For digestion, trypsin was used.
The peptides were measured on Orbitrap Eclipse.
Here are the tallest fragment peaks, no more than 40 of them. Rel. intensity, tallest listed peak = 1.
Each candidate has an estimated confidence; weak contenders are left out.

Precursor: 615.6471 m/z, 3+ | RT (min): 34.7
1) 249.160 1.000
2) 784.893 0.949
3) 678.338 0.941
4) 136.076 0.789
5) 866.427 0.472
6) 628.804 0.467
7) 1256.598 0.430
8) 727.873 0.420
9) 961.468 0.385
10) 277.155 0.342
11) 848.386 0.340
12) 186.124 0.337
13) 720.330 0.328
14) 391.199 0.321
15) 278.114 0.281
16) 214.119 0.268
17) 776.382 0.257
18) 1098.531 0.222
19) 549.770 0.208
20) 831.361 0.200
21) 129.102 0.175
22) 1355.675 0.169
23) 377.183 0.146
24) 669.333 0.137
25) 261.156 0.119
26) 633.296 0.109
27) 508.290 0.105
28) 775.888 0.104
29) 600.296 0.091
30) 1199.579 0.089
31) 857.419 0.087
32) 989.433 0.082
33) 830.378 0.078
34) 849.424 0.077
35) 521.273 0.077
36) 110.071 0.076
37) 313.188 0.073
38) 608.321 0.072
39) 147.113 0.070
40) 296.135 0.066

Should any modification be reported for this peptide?
Modifications to report: none.

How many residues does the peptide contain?
17 residues in total.

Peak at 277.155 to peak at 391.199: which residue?
The residue mass of asparagine (N) is 114.043, which matches the gap of 114.044.

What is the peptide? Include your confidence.
IYNVVGTHLQSGNSNNK (prob. 0.99)

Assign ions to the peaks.
ion	m/z
a2	249.160
y15(2+)	784.893
y13(2+)	678.338
Y immonium	136.076
y16(2+)	866.427
y12(2+)	628.804
y12	1256.598
y14(2+)	727.873
y9	961.468
b2	277.155
y8	848.386
int. NV-CO	186.124
y7	720.330
b3	391.199
int. YN	278.114
int. NV	214.119
y15-NH3(2+)	776.382
y10	1098.531
y10(2+)	549.770
y8-NH3	831.361
y1-H2O	129.102
y13	1355.675
int. YNV	377.183
y13-H2O(2+)	669.333
y2	261.156
y6	633.296
y15-H2O(2+)	775.888
y11(2+)	600.296
y11	1199.579
y16-H2O(2+)	857.419
y8-H2O	830.378
H immonium	110.071
int. NVV	313.188
y1	147.113
int. GTH	296.135

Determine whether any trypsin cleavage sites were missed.
Count: 0.

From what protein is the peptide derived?
Endonuclease/exonuclease/phosphatase family protein (TGME49_249030, A0A125YSS0), residues 309 to 325.

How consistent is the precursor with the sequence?
The theoretical value, m/z 615.6465, yields a relative error of +1.0 ppm.